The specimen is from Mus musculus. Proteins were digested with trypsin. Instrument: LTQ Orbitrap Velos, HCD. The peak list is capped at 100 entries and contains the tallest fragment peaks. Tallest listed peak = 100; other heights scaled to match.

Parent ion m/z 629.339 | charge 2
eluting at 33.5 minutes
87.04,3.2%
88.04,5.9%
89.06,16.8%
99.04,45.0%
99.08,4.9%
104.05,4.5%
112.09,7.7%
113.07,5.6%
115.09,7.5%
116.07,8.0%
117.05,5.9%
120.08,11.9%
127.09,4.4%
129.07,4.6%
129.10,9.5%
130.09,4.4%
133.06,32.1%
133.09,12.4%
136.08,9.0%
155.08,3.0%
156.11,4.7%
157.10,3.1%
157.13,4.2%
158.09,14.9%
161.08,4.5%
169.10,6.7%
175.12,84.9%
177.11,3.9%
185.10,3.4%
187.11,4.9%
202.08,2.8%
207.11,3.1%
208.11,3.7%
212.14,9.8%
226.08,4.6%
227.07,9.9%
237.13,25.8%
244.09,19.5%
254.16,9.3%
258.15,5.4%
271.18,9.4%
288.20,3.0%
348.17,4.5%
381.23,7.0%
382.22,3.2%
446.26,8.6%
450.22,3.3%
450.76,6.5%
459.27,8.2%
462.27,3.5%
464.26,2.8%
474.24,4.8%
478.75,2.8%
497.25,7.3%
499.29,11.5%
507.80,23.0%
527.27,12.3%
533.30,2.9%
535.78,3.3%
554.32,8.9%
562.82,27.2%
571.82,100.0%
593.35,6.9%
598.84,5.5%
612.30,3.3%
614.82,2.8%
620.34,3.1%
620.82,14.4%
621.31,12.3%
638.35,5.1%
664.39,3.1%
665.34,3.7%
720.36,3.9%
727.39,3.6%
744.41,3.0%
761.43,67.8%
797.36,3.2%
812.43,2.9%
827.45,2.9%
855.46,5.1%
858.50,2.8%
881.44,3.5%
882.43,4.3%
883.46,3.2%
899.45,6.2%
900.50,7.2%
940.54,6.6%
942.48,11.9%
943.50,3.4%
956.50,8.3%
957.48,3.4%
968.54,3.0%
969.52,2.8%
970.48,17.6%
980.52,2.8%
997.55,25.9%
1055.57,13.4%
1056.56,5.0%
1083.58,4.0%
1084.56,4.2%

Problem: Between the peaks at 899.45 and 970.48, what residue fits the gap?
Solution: Observed difference: 71.03. Matching residue: alanine (A). Residue mass: 71.04.

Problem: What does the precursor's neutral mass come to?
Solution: In daltons, 1256.663, from (m/z − 1.00728) × 2.

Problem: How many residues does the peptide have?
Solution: 11 residues long.

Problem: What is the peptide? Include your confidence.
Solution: DQPRPAFSAIR (99%)

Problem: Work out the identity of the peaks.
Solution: a1 = 88.04 | R-NH3 immonium = 112.09 | F immonium = 120.08 | y1-NH3 = 158.09 | int PA = 169.10 | y1 = 175.12 | b2-H2O = 226.08 | b2-NH3 = 227.07 | b2 = 244.09 | int PR = 254.16 | y2-NH3 = 271.18 | y2 = 288.20 | y7^2 = 381.23 | int QPR = 382.22 | b8^2 = 450.22 | y8-NH3^2 = 450.76 | y8^2 = 459.27 | b4 = 497.25 | y9-NH3^2 = 499.29 | y9^2 = 507.80 | y10-H2O^2 = 562.82 | y10^2 = 571.82 | y5 = 593.35 | prec-H2O^2 = 620.34 | prec-NH3^2 = 620.82 | y6 = 664.39 | b6 = 665.34 | y7-NH3 = 744.41 | y7 = 761.43 | b8-H2O = 881.44 | b8 = 899.45 | y8-NH3 = 900.50 | a9 = 942.48 | b9 = 970.48 | y9-NH3 = 997.55

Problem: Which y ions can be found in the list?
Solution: y1, y2, y5, y6, y7, y8, y9 and y10.

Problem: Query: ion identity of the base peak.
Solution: mz=571.82; ion=y10^2; description=the last 10 residues (QPRPAFSAIR), charge 2+

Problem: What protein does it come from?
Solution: Complement C1q subcomponent subunit A (C1qa, P98086), residues 111 to 121.